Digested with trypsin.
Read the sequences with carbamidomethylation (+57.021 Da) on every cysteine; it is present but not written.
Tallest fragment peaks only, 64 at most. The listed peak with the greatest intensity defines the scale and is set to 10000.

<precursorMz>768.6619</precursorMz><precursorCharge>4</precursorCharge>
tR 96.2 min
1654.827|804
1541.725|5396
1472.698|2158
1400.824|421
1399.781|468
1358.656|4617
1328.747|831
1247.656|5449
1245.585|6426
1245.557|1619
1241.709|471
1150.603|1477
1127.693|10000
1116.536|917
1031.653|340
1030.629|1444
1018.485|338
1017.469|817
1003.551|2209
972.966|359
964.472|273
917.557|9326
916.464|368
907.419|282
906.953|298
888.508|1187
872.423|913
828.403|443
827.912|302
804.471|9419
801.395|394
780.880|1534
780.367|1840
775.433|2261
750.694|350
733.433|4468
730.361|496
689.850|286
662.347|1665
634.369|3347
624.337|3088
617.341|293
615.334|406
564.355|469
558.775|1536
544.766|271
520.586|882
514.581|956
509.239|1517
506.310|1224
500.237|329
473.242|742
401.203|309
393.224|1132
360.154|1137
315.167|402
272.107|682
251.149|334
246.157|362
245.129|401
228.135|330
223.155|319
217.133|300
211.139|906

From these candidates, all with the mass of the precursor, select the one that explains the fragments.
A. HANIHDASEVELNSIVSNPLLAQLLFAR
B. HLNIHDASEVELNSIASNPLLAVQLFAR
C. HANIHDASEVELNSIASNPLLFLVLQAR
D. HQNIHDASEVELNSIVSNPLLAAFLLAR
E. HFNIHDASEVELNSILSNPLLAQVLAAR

Answer: B

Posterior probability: 0.99
Peak assignments:
ion	m/z
a2	223.155
int(LN)	228.135
y2	246.157
b2	251.149
int(LNS)	315.167
y3	393.224
b7^2	401.203
b9-H2O^2	500.237
y4	506.310
b9^2	509.239
b14^3	520.586
b10^2	558.775
y10^2	564.355
b5	615.334
y5-NH3	617.341
y5	634.369
b6	730.361
y6	733.433
b14^2	780.367
b7	801.395
y7	804.471
b15-H2O^2	827.912
b15-NH3^2	828.403
b16^2	872.423
b17-H2O^2	906.953
y8	917.557
b18-NH3^2	964.472
b18^2	972.966
b9	1017.469
y9	1030.629
b10	1116.536
y10	1127.693
b11	1245.585
y12	1328.747
b12	1358.656
y13	1399.781
b13	1472.698
b14-H2O	1541.725
b15-H2O	1654.827